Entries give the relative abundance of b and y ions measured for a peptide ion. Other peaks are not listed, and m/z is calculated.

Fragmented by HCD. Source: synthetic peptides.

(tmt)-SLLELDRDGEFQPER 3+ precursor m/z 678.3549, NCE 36
"175.119","0.990"(y1) "304.162","0.020"(y2) "317.202","0.180"(b1) "401.214","0.400"(y3)
"430.286","0.300"(b2) "528.816","0.170"(b7^2) "529.273","0.090"(y4) "543.370","0.390"(b3)
"567.270","1.000"(y9^2) "586.330","0.400"(b8^2) "614.840","0.050"(b9^2) "624.784","0.040"(y10^2)
"676.341","0.430"(y5) "679.362","0.740"(b10^2) "681.326","0.550"(y11^2) "745.847","0.070"(y12^2)
"752.896","0.370"(b11^2) "785.497","0.170"(b5) "802.389","0.120"(y13^2) "805.384","0.080"(y6)
"816.925","0.880"(b12^2) "858.931","0.160"(y14^2) "862.405","0.580"(y7) "865.452","0.050"(b13^2)
"900.524","0.530"(b6) "929.973","0.580"(b14^2) "977.432","0.350"(y8) "1133.533","0.020"(y9)
"1357.716","0.030"(b10) "1504.785","0.020"(b11) "1632.843","0.020"(b12)

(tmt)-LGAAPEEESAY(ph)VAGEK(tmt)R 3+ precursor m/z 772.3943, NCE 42
"175.119","0.240"(y1) "266.692","0.230"(y2^2) "331.213","0.030"(y3^2) "343.254","0.280"(b1)
"359.724","0.090"(y4^2) "395.243","0.110"(y5^2) "400.276","0.290"(b2) "444.777","0.080"(y6^2)
"471.313","0.670"(b3) "532.377","0.160"(y2) "542.350","1.000"(b4) "566.292","0.030"(y7^2)
"601.810","0.020"(y8^2) "639.403","0.020"(b5) "645.326","0.080"(y9^2) "709.848","0.010"(y10^2)
"718.441","0.090"(y4) "768.445","0.220"(b6) "789.478","0.140"(y5) "887.417","0.070"(y13^2)
"897.488","0.140"(b7) "922.935","0.020"(y14^2) "986.964","0.020"(y16^2) "1026.531","0.060"(b8)
"1071.032","0.020"(b16^2) "1113.562","0.040"(b9) "1131.576","0.030"(y7) "1184.600","0.030"(b10)
"1202.613","0.020"(y8) "1289.645","0.020"(y9) "1427.629","0.010"(b11) "1773.826","0.020"(y13)

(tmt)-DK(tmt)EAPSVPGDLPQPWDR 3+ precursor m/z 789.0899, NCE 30
"175.119","0.160"(y1) "290.146","0.010"(y2) "345.197","0.050"(b1) "351.731","0.020"(b2^2)
"399.698","0.040"(y6^2) "416.252","0.180"(b3^2) "451.771","0.300"(b4^2) "456.240","0.010"(y7^2)
"500.297","0.080"(b5^2) "543.813","0.620"(b6^2) "573.278","0.150"(y4) "590.791","0.310"(y10^2)
"593.348","1.000"(b7^2) "640.325","0.020"(y11^2) "641.874","0.020"(b8^2) "670.385","0.030"(b9^2)
"701.337","0.020"(y5) "727.898","0.450"(b10^2) "732.367","0.020"(y13^2) "784.440","0.190"(b11^2)
"798.389","0.370"(y6) "831.498","0.040"(b3) "832.967","0.010"(b12^2) "896.996","0.080"(b13^2)
"902.535","0.110"(b4) "911.473","0.380"(y7) "999.588","0.010"(b5) "1011.036","0.050"(y16^2)
"1026.500","0.040"(y8) "1083.522","0.100"(y9) "1086.620","0.090"(b6) "1096.075","0.060"(b16^2)
"1180.575","0.860"(y10) "1185.688","0.260"(b7) "1279.643","0.030"(y11) "1366.675","0.030"(y12)
"1454.789","0.020"(b10) "1463.728","0.080"(y13) "1534.765","0.020"(y14) "1567.873","0.020"(b11)

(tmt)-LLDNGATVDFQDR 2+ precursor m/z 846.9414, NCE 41
"175.119","1.000"(y1) "290.146","0.090"(y2) "343.254","0.640"(b1) "418.204","0.070"(y3)
"456.338","0.170"(b2) "565.273","0.750"(y4) "571.365","0.440"(b3) "680.300","0.060"(y5)
"685.408","0.090"(b4) "742.430","0.200"(b5) "779.368","0.030"(y6) "813.467","0.120"(b6)
"880.416","0.020"(y7) "914.514","0.070"(b7) "951.453","0.010"(y8) "1008.474","0.040"(y9)
"1122.517","0.100"(y10) "1128.610","0.060"(b9) "1237.544","0.020"(y11) "1350.628","0.020"(y12)

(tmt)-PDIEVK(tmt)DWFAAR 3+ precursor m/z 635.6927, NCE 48
"175.119","1.000"(y1) "246.156","0.110"(y2) "317.193","0.150"(y3) "383.188","0.020"(y6^2)
"442.250","0.830"(b2) "464.262","0.100"(y4) "555.334","0.150"(b3) "561.817","0.020"(y7^2)
"570.855","0.050"(b6^2) "611.351","0.020"(y8^2) "628.369","0.400"(b7^2) "650.341","0.720"(y5)
"684.377","0.270"(b4) "721.408","0.030"(b8^2) "732.414","0.040"(y10^2) "765.368","0.060"(y6)
"783.445","0.070"(b5) "794.942","0.010"(b9^2) "1122.626","0.020"(y7)

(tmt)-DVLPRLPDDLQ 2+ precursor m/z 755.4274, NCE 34
"147.076","0.070"(y1) "260.160","0.020"(y2) "345.197","0.160"(b1) "405.755","0.080"(b5^2)
"444.266","0.100"(b2) "462.297","0.030"(b6^2) "557.350","0.170"(b3) "568.337","0.310"(b8^2)
"587.267","0.050"(y5) "625.851","1.000"(b9^2) "682.393","0.080"(b10^2) "700.351","0.020"(y6)
"810.503","0.010"(b5) "953.505","0.090"(y8) "1066.589","0.040"(y9) "1165.658","0.090"(y10)
"1250.694","0.020"(b9) "1363.778","0.010"(b10)

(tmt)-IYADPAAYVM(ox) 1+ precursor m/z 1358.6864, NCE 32
"166.053","0.010"(y1) "265.122","0.010"(y2) "343.254","0.110"(b1) "428.185","0.010"(y3)
"506.318","0.120"(b2) "577.355","0.100"(b3) "667.312","0.030"(y6) "692.382","1.000"(b4)
"789.434","0.040"(b5) "860.472","0.150"(b6) "931.509","0.220"(b7) "1094.572","0.170"(b8)
"1193.640","0.080"(b9)

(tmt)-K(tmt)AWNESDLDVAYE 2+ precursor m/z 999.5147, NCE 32
"148.060","0.010"(y1) "311.124","0.060"(y2) "587.428","0.030"(b1) "587.835","0.020"(b6^2)
"645.348","0.280"(b7^2) "658.465","0.020"(b2) "701.890","0.070"(b8^2) "759.404","1.000"(b9^2)
"808.938","0.240"(b10^2) "844.456","0.210"(b11^2) "925.988","0.020"(b12^2) "958.587","0.010"(b4)
"1289.689","0.030"(b7) "1517.800","0.030"(b9)

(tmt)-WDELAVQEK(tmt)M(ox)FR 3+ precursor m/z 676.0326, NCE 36
"175.119","0.804"(y1) "322.187","0.303"(y2) "413.744","0.161"(y4^2) "416.250","0.339"(b1)
"469.223","0.018"(y3) "478.265","0.018"(y5^2) "531.276","0.982"(b2) "542.295","0.036"(y6^2)
"591.829","0.036"(y7^2) "627.347","0.054"(y8^2) "660.319","0.911"(b3) "683.889","0.054"(y9^2)
"748.411","0.107"(y10^2) "773.403","0.714"(b4) "779.438","0.303"(b9^2) "805.924","0.054"(y11^2)
"844.440","1.000"(b5) "852.955","0.036"(b10^2) "926.489","0.107"(b11^2) "943.509","0.339"(b6)
"955.523","0.018"(y5) "1071.567","0.125"(b7) "1083.582","0.036"(y6) "1182.650","0.018"(y7)
"1200.610","0.143"(b8) "1253.687","0.018"(y8)

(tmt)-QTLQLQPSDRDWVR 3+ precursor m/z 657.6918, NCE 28
"175.119","0.750"(y1) "366.201","0.750"(y5^2) "460.267","0.750"(y3) "572.361","0.250"(b3)
"700.419","0.500"(b4) "756.404","1.000"(b11^2) "756.900","1.000"(y12^2) "898.978","0.500"(b13^2)

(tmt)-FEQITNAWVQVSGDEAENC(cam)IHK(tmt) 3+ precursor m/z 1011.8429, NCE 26
"376.276","0.750"(y1) "450.750","0.250"(y5^2) "513.335","0.750"(y2) "615.311","0.250"(y8^2)
"744.851","0.500"(y11^2) "747.424","0.250"(b4) "794.385","0.250"(y12^2) "1033.552","1.000"(b7)
"1219.631","0.250"(b8) "1318.699","0.250"(b9) "1488.695","0.250"(y11)

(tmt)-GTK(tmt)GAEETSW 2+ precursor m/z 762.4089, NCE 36
"205.097","0.250"(y1) "287.192","0.090"(b1) "292.129","0.210"(y2) "388.239","0.060"(b2)
"393.177","0.010"(y3) "437.282","0.170"(b5^2) "501.803","0.610"(b6^2) "566.324","1.000"(b7^2)
"616.848","0.590"(b8^2) "660.364","0.340"(b9^2) "802.519","0.030"(b4) "873.556","0.050"(b5)
"1002.598","0.070"(b6) "1131.641","0.080"(b7) "1136.578","0.040"(y8) "1232.689","0.030"(b8)
"1237.626","0.010"(y9) "1319.721","0.020"(b9)

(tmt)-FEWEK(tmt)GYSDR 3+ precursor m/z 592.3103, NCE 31
"175.119","0.890"(y1) "290.146","0.010"(y2) "377.178","0.010"(y3) "377.239","0.080"(b1)
"477.764","0.170"(y6^2) "506.281","0.160"(b2) "542.285","0.040"(y7^2) "589.834","0.130"(b5^2)
"597.263","0.050"(y5) "618.345","0.130"(b6^2) "635.325","0.200"(y8^2) "692.361","0.060"(b3)
"699.877","0.220"(b7^2) "743.393","0.080"(b8^2) "800.906","1.000"(b9^2) "821.403","0.080"(b4)

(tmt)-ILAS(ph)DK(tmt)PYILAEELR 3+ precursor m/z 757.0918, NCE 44
"175.119","0.900"(y1) "288.203","0.970"(y2) "343.254","1.000"(b1) "417.246","0.270"(y3)
"456.338","0.500"(b2) "527.375","0.210"(b3) "546.288","0.050"(y4) "583.833","0.060"(b6^2)
"617.325","0.120"(y5) "730.937","0.470"(y10^2) "788.451","0.030"(y11^2) "843.493","0.080"(y7)
"1006.557","0.080"(y8) "1103.609","0.360"(y9)